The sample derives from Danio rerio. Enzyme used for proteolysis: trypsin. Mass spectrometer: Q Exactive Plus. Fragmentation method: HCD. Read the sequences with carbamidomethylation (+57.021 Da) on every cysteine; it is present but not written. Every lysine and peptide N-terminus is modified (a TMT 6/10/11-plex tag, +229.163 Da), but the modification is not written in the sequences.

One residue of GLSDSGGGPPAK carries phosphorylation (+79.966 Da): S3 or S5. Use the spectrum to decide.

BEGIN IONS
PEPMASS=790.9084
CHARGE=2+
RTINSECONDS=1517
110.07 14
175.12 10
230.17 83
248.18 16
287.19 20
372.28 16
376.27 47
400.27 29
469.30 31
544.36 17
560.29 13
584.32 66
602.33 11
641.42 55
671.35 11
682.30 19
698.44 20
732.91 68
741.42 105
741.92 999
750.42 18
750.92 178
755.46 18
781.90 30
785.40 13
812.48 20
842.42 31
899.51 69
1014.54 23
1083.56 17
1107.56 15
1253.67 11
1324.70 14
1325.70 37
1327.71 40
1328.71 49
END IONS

Fits S3, not S5: b4 at 682.30, y8 at 899.51 and y9 at 1014.54. The location is S3: GLS(+79.97)DSGGGPPAK.

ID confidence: 0.99
Assignments: cleaved tag = 230.17, b1 = 287.19, a2 = 372.28, y1 = 376.27, b2 = 400.27, b3-H3PO4 = 469.30, y3 = 544.36, b4-H3PO4 = 584.32, y4 = 641.42, b5-H3PO4 = 671.35, b4 = 682.30, y5 = 698.44, precursor-H3PO4 2+ = 741.92, y6 = 755.46, precursor-H2O 2+ = 781.90, b7-H3PO4 = 785.40, y7 = 812.48, b8-H3PO4 = 842.42, y8 = 899.51, y9 = 1014.54, y10-H3PO4 = 1083.56, b11-H3PO4 = 1107.56